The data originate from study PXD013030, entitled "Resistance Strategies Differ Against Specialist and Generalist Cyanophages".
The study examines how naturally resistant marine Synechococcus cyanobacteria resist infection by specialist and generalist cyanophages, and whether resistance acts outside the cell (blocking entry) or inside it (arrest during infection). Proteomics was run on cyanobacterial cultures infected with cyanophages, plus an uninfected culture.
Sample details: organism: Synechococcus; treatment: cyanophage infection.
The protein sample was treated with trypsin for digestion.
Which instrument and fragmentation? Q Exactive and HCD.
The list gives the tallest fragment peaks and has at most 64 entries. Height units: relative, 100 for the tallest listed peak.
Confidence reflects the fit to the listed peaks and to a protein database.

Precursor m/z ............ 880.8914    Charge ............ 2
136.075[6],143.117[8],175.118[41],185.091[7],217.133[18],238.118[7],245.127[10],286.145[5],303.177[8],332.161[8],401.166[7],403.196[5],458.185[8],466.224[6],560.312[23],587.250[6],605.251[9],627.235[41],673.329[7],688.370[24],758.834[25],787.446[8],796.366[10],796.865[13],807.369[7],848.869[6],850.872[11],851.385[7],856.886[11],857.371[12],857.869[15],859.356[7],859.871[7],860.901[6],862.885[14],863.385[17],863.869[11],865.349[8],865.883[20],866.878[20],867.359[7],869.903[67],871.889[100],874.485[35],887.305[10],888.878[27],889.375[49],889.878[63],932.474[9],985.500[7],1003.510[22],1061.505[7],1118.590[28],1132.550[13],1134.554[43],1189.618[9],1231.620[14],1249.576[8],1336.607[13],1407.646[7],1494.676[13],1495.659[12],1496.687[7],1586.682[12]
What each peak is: 175.12 -> y1, 185.09 -> internal PS, 217.13 -> a2, 245.13 -> b2, 303.18 -> y2, 332.16 -> b3, 403.20 -> b4, 560.31 -> y5, 627.24 -> b6, 688.37 -> y6, 758.83 -> y14^2+, 787.45 -> y7, 807.37 -> y15^2+, 871.89 -> prec-H2O^2+, 985.50 -> y9-H2O, 1003.51 -> y9, 1134.55 -> y10, 1586.68 -> b15
Possible peptides:
* FPSASDMESVQGSIQR, carrying a sodium ion in place of a proton (+21.982 Da) at an undetermined site | 90%
Observed mass: 1759.768 Da